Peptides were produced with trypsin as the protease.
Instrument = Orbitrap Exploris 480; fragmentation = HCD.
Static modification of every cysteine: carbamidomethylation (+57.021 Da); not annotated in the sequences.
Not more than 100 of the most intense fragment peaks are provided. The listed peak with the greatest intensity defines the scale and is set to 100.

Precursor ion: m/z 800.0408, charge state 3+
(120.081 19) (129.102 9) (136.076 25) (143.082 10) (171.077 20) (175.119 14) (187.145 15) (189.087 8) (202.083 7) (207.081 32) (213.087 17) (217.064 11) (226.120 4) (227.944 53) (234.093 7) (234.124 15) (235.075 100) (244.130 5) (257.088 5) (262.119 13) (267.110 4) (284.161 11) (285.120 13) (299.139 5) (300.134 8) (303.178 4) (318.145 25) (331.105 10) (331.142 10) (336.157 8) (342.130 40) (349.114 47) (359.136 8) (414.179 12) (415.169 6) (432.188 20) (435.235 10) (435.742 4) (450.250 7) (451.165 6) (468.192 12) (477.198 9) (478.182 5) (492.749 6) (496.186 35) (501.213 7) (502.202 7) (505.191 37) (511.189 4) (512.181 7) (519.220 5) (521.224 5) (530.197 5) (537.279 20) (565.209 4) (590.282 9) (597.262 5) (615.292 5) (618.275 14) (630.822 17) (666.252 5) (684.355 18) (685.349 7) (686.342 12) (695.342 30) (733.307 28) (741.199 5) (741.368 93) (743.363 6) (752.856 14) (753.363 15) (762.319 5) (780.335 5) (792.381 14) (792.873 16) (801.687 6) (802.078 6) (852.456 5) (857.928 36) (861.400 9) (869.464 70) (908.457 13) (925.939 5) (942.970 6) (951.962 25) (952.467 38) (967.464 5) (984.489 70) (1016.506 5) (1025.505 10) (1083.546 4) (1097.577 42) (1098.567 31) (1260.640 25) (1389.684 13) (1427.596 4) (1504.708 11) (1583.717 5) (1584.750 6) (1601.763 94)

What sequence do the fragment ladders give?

Precursor at m/z 800.0408 and 3+, hence neutral mass 2397.101 Da.

y series, read from the C-terminus, beginning at water plus a proton (19.018):
y1 175.119: +156.101 = R
y2 303.178: +128.059 = Q
y3 450.250: +147.072 = F
y4 537.279: +87.029 = S
y6 741.368: +204.089 = maybe F + G; order not shown
y7 869.464: +128.096 = K
y8 984.489: +115.025 = D
y9 1097.577: +113.088 = L/I
y10 1260.640: +163.063 = Y
y11 1389.684: +129.044 = E
y12 1504.708: +115.024 = D
y13 1601.763: +97.055 = P
What is left from the last y ion to MH+: 796.34 = an unread stretch

With a proton (1.007) as the starting point, the b ladder from the N-terminus reads:
b2 235.075: +234.068 = maybe M(+15.99) + S; order not shown
b3 349.114: +114.039 = N
b4 496.186: +147.072 = F

Between the cleavages of b 496.186 and y 1601.763, by the precursor mass: 301.17 = an unread stretch

What the steps support is {234.068}NF{301.17}PDEYLDK{204.089}SFQR; they leave the rest open. L stands for leucine or isoleucine, which have the same mass.

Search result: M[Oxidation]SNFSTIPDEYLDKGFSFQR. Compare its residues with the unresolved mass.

Gap 234.068 -> M[Oxidation]S (234.067)
Gap 301.17 -> STI (301.164)
Gap 204.089 -> GF (204.090)
The peptide's calculated mass is 2397.095 Da.

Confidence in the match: 99%
Fragment assignments:
m/z 120.08: immonium F
m/z 136.08: immonium Y
m/z 171.08: b2-CH4SO+
m/z 175.12: y1+
m/z 189.09: internal-ST
m/z 202.08: internal-SN
m/z 207.08: a2+
m/z 213.09: internal-PD
m/z 217.06: b2-H2O+
m/z 234.12: internal-NF-CO
m/z 235.08: b2+
m/z 244.13: internal-DK
m/z 262.12: internal-NF
m/z 285.12: b3-CH4SO+
m/z 303.18: y2+
m/z 318.15: internal-FST-H2O
m/z 331.11: b3-H2O+
m/z 336.16: internal-FST
m/z 342.13: internal-PDE
m/z 349.11: b3+
m/z 432.19: b4-CH4SO+
m/z 435.24: y7++
m/z 450.25: y3+
m/z 468.19: a4+
m/z 492.75: y8++
m/z 496.19: b4+
m/z 505.19: internal-PDEY
m/z 519.22: b5-CH4SO+
m/z 521.22: internal-DEYL
m/z 537.28: y4+
m/z 565.21: b5-H2O+
m/z 618.28: internal-PDEYL
m/z 630.82: y10++
m/z 666.25: b6-H2O+
m/z 686.34: y11-H2O++
m/z 695.34: y11++
m/z 733.31: internal-PDEYLD
m/z 741.37: y6+
m/z 752.86: y12++
m/z 753.36: y12++ isotope
m/z 792.38: y13-H2O++
m/z 792.87: y13-NH3++
m/z 857.93: y14++
m/z 869.46: y7+
m/z 908.46: y15++
m/z 942.97: y16-H2O++
m/z 951.96: y16++
m/z 952.47: y16++ isotope
m/z 967.46: y8-NH3+
m/z 984.49: y8+
m/z 1025.51: y17++
m/z 1097.58: y9+
m/z 1260.64: y10+
m/z 1389.68: y11+
m/z 1504.71: y12+
m/z 1601.76: y13+